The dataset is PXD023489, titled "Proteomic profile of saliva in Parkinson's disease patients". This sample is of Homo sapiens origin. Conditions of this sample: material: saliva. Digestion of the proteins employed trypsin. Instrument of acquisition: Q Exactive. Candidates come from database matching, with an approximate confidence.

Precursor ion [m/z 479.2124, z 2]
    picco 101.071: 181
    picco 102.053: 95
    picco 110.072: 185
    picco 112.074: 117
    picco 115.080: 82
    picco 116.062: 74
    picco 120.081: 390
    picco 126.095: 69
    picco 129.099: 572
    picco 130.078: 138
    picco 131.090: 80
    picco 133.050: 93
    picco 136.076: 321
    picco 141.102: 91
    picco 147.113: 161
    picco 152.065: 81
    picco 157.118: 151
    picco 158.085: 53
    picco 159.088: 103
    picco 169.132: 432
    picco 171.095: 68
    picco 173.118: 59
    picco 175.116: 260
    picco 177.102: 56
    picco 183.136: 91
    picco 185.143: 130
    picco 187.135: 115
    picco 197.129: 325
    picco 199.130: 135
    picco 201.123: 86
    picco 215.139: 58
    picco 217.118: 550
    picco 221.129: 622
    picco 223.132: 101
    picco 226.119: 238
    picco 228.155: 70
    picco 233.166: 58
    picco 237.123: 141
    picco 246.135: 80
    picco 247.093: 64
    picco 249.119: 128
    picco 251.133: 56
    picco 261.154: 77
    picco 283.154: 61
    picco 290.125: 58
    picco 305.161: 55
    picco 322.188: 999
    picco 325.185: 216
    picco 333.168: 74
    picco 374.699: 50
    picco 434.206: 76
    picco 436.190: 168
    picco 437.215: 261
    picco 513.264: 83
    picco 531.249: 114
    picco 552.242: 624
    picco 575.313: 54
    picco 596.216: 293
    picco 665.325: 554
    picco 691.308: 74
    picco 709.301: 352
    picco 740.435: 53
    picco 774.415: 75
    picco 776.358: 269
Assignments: 102.053 imm. E, 120.081 imm. F, 147.113 y1, 221.129 a2, 249.119 b2, 709.301 y6
Proposed peptide: TFMEMNGK, probability 65%